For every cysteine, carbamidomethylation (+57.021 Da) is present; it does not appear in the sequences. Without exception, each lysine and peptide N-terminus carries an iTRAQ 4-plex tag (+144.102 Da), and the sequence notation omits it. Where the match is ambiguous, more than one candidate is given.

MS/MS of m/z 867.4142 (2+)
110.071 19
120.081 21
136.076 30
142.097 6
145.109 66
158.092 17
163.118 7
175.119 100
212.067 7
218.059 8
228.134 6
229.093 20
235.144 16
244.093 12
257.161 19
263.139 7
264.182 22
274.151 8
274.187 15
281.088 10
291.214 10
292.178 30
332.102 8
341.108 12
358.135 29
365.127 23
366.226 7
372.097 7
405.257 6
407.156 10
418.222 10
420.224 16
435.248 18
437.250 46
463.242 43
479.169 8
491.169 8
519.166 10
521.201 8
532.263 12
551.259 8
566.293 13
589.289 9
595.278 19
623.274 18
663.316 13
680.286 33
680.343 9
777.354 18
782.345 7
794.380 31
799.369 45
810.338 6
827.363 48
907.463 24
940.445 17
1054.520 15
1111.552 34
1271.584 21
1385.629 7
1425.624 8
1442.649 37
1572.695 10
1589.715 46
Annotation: imm(F) (120.081), imm(Y) (136.076), intact tag (145.109), y1-NH3 (158.092), y1 (175.119), internal CG (218.059), internal IN (228.134), internal NN (229.093), internal YV-CO (235.144), internal NE (244.093), y2-NH3 (257.161), internal YV (263.139), a1 (264.182), y2 (274.187), b1 (292.178), internal GNC (332.102), internal NNE (358.135), internal CGF (365.127), internal NEY (407.156), y3-NH3 (420.224), a3 (435.248), y3 (437.250), b3 (463.242), internal NCGF (479.169), internal NNEY (521.201), y4 (566.293), a4 (595.278), b4 (623.274), y5-NH3 (663.316), y5 (680.343), y6-NH3 (777.354), y6 (794.380), a6 (799.369), b6-NH3 (810.338), b6 (827.363), y7 (907.463), b7 (940.445), y9 (1111.552), y10 (1271.584), y11 (1385.629), y12-NH3 (1425.624), y12 (1442.649)
Candidate: FGNCGFINNEYVR
Confidence: 99%
Theoretical neutral mass: 1732.8113 Da; Precursor error: +1.5 ppm; Share of listed intensity explained: 78%; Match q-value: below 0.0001; Source protein: Disintegrin and metalloproteinase domain-containing protein 24 (Adam24, Q9R160); Position in protein: 541-553; Order not fixed by the main ion series: G5-F6

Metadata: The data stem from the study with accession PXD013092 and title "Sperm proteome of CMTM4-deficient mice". The biological source of the sample is Mus musculus. Sample details: material: sperm; itraq mix: Cmtm4 knockout and wild type. The digest was prepared with trypsin. Mass spectrometer: Q Exactive.